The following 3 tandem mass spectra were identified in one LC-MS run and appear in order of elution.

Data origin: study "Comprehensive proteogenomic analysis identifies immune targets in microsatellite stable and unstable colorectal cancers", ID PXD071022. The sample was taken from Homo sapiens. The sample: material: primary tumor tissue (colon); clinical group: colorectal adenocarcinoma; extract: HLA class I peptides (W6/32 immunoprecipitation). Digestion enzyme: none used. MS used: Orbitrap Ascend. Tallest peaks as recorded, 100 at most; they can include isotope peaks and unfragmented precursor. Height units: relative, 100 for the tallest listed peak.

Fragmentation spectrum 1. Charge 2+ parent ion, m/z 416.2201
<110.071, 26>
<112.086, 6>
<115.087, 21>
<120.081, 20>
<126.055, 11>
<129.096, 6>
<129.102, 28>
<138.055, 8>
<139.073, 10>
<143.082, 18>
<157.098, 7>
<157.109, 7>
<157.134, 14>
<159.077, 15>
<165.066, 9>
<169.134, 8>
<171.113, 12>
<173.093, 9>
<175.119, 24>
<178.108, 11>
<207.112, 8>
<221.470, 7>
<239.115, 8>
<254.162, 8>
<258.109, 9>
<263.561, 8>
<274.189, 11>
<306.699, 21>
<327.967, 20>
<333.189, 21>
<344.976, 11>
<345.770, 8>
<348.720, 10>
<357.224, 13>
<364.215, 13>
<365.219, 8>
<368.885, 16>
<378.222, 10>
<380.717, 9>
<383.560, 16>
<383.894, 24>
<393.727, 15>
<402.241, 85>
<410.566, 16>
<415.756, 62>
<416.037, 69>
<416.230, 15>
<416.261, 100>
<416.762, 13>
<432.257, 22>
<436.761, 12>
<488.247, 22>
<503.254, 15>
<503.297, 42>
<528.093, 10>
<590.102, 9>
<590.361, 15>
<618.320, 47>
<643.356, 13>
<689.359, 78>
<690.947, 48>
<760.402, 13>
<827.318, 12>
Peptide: AAADAVTGR
Est. probability: 99%
Chemical formula: C33H58N12O13
Bond coverage: 7 of 8
Measured neutral mass: 830.426 Da
Peak annotations: 689.359 y7, 618.320 y6, 503.297 y5, 175.119 y1, 432.257 y4, 333.189 y3, 115.087 a2, 143.082 b2, 760.402 y8, 258.109 internal AAD, 157.109 y1-H2O, 112.086 immonium R-NH3

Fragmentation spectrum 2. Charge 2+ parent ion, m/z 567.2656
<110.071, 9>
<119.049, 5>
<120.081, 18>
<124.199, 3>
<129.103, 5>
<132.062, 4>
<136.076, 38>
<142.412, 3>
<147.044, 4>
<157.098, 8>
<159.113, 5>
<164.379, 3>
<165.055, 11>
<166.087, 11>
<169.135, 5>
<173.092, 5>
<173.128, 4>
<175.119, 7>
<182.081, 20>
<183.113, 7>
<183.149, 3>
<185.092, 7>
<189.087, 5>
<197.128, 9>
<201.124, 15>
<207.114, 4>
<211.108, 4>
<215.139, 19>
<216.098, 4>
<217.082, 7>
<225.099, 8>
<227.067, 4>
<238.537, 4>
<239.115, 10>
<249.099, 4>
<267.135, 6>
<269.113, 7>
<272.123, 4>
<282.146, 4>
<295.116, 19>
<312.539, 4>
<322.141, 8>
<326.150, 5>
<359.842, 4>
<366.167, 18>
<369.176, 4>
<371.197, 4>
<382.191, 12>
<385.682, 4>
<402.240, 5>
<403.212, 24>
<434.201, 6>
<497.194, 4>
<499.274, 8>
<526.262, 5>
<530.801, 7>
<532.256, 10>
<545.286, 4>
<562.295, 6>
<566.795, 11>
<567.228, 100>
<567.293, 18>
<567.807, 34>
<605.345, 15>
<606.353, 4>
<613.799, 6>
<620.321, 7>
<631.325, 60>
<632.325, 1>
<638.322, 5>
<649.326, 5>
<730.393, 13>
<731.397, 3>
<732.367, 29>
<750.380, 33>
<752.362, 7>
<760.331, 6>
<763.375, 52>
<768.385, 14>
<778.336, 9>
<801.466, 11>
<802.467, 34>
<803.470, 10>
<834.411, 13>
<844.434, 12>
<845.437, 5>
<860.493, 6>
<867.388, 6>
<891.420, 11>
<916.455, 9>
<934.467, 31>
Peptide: THSLQANDTF
Est. probability: 90%
Chemical formula: C48H72N14O18
Bond coverage: 6 of 9
Measured neutral mass: 1132.517 Da
Peak annotations: 120.081 immonium F, 166.087 y1, 239.115 b2, 110.071 immonium H, 752.362 b7, 620.321 b6-H2O, 434.201 b8²⁺, 267.135 y2, 867.388 b8, 326.150 b3, 638.322 b6

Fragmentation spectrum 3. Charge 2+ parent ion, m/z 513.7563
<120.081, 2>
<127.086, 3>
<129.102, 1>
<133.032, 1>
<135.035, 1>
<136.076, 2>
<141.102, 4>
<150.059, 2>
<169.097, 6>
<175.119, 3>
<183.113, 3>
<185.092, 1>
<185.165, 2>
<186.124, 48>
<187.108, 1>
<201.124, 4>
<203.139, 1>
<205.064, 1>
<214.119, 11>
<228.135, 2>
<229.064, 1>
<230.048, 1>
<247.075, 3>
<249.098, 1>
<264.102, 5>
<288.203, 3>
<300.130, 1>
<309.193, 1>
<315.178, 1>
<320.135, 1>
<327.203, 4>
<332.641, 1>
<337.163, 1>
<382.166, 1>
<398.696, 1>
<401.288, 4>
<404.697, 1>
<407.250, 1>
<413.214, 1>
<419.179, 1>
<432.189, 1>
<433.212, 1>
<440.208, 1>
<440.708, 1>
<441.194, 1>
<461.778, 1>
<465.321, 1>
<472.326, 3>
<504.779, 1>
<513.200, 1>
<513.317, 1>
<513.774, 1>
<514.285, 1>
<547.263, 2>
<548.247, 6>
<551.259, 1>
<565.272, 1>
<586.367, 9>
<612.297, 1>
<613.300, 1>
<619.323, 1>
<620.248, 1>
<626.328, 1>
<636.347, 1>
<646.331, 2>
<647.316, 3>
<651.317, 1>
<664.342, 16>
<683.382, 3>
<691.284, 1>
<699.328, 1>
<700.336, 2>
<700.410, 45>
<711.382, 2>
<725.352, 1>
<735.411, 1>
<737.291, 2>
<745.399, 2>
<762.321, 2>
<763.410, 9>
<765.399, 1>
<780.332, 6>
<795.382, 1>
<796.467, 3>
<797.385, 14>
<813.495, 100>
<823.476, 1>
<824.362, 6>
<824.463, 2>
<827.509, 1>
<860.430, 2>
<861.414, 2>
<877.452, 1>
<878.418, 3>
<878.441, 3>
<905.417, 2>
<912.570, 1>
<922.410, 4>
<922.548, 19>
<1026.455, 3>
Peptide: QHALDVVNM
Est. probability: 90%
Chemical formula: C43H71N13O14S
Bond coverage: 5 of 8
Measured neutral mass: 1025.498 Da
Peak annotations: 664.342 b6, 763.410 b7, 548.247 b5-NH3, 264.102 y2, 247.075 y2-NH3, 647.316 b6-NH3, 646.331 b6-H2O, 860.430 b8-NH3, 547.263 b5-H2O, 150.059 y1, 745.399 b7-H2O, 565.272 b5, 636.347 a6, 877.452 b8, 249.098 b2-NH3, 320.135 b3-NH3, 337.163 b3, 735.411 a7
Probably mixed in: NVINNAILR (2+), giving 175.119 y1, 214.119 b2, 288.203 y2, 327.203 b3, 401.288 y3, 472.326 y4, 586.367 y5, 626.328 b6, 700.410 y6, 813.495 y7, 912.570 y8